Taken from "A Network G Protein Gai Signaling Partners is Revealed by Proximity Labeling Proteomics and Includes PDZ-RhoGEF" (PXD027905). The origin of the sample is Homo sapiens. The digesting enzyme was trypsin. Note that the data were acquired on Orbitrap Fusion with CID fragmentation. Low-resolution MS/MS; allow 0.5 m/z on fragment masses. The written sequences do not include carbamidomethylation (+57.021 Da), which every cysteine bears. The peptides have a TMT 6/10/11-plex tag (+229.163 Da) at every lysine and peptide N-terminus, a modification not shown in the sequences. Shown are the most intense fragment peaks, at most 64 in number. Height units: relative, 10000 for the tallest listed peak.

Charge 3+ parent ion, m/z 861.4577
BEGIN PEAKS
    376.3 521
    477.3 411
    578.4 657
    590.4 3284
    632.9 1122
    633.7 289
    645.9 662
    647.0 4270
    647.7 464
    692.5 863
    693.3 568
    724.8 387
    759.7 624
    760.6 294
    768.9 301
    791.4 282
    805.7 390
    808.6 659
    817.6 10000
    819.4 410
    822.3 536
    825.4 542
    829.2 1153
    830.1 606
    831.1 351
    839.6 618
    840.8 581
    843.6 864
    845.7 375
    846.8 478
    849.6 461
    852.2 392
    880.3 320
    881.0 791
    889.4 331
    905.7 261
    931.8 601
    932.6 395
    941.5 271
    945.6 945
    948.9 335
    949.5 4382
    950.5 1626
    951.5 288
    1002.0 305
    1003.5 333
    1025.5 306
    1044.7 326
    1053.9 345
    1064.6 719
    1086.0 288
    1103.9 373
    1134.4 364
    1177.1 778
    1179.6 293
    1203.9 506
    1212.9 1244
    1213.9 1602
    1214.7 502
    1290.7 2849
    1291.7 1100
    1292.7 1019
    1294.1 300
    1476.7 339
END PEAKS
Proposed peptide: SCSEEKIPEDGSLNTTK (very strong, 99%)
Modifications: only the fixed ones
Monoisotopic mass: 2581.3514 Da
Share of listed intensity explained: 58%
Bond coverage: 10 of 16
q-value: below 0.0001
Source protein: TGF-beta receptor type-2 (TGFBR2, P37173)
Precursor neutral mass: 2581.351 Da
Residues the ladder does not order: S1-E4, P8-E9, G11-S12
Fragment matches: {"y1": 376.3, "y3": 578.4, "b6++": 590.4, "y10++": 645.9, "b7++": 647.0, "y4": 692.5, "y5": 805.7, "b10++": 817.6, "b5": 822.3, "b12++": 889.4, "y13++": 945.6, "y7": 949.5, "y7 isotope": 950.5, "y8": 1064.6, "b6": 1179.6, "y10": 1290.7, "y10 isotope": 1291.7}